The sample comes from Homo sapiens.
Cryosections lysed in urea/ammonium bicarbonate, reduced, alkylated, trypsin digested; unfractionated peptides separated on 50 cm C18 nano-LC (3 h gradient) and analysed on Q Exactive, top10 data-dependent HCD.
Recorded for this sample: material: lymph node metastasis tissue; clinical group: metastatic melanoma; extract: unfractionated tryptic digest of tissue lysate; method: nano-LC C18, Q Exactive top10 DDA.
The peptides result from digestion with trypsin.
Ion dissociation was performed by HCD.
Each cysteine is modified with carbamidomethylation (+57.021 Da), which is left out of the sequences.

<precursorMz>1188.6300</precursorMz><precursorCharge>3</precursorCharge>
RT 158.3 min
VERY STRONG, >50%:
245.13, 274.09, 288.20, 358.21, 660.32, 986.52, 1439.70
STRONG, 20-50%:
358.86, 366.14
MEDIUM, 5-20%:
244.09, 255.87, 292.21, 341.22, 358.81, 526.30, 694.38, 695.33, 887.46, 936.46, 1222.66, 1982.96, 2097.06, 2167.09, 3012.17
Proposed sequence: LTPFIIQENLNLALNSASAIGCHVVNIGAEDLR as its M+1 isotope
P(correct): 0.65
Alternative assignments: LTPFIIQEN[Deamidated]LNLALNSASAIGCHVVNIGAEDLR (0.10); LTPFIIQ[Deamidated]ENLNLALNSASAIGCHVVNIGAEDLR (0.05); LTPFIIQENLN[Deamidated]LALNSASAIGCHVVNIGAEDLR (0.05)
Protein: Plastin-3 (PLS3, P13797)
Assignments for the first candidate: 244.09 = EN internal, 245.13 = PF internal, 288.20 = y2, 341.22 = LNL internal, 358.21 = PFI internal, 660.32 = y6, 887.46 = y8, 986.52 = y9, 1222.66 = y11, 1439.70 = y13, 1982.96 = y19, 2167.09 = y21